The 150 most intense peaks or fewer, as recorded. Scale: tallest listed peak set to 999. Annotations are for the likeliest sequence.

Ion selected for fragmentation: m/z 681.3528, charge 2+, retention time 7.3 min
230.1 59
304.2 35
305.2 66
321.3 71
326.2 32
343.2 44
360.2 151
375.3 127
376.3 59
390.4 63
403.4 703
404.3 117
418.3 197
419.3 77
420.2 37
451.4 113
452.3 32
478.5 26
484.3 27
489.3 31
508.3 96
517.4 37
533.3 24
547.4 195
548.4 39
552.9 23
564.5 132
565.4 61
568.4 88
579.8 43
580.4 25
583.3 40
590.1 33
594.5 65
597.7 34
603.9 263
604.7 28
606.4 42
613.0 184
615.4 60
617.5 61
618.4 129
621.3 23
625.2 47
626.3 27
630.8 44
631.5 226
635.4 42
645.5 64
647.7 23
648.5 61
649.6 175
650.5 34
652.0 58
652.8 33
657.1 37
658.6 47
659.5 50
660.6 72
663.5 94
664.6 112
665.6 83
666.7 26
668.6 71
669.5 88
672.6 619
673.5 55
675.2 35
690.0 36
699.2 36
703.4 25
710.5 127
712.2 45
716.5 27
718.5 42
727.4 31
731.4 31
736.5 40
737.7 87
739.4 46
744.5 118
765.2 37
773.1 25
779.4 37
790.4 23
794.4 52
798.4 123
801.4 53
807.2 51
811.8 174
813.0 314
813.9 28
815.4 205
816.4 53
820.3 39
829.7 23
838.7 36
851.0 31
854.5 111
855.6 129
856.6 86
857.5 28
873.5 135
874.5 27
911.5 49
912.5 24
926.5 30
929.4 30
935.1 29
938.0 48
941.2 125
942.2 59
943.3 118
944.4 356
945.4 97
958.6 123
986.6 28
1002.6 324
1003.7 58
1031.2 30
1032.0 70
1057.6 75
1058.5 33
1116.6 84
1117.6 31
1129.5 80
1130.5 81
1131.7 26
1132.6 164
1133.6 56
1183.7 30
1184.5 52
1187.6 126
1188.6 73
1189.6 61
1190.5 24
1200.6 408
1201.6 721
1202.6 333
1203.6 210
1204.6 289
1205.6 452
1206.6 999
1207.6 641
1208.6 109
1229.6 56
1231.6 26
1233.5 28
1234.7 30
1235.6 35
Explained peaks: y3 360.2, y4 489.3, y6 815.4, y7 944.4, b1 418.3, b2 547.4, b3 710.5, b4 873.5, b5 1002.6, b6 1116.6, b7 1187.6, y3-NH3 343.2, b4-H2O 855.6, a1 390.4, parent-H2O++ 672.6, b1 isotope 419.3, b2 isotope 548.4, y6 isotope 816.4, b4-H2O isotope 856.6, b4 isotope 874.5, y7 isotope 945.4, b5 isotope 1003.7, b6 isotope 1117.6, b7 isotope 1188.6
Leading candidate: (+304.21)-LEYYENAR
Chance of being right: 99%
Modified residues: a TMTpro tag on the N-terminus
Formula: C55[13C]7H93N13[15N]2O19
Calculated monoisotopic mass: 1360.6948 Da
Precursor mass error: -2.7 ppm
Share of listed intensity explained: 22%
Bonds covered: 7 of 7
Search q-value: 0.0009
From protein: Insulin receptor substrate 4 (IRS4, O14654)
Protein's organism: Homo sapiens
Order not fixed by the main ion series: none

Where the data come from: Source organism: Homo sapiens. Sample conditions: strain: HEK293T; material: cultured cells; extract: AHA-labelled newly synthesized proteins, streptavidin enrichment. Proteins were proteolysed with trypsin. Instrument: Orbitrap Fusion Lumos; fragmentation: CID. The fragment scans are low resolution (about ±0.5 m/z).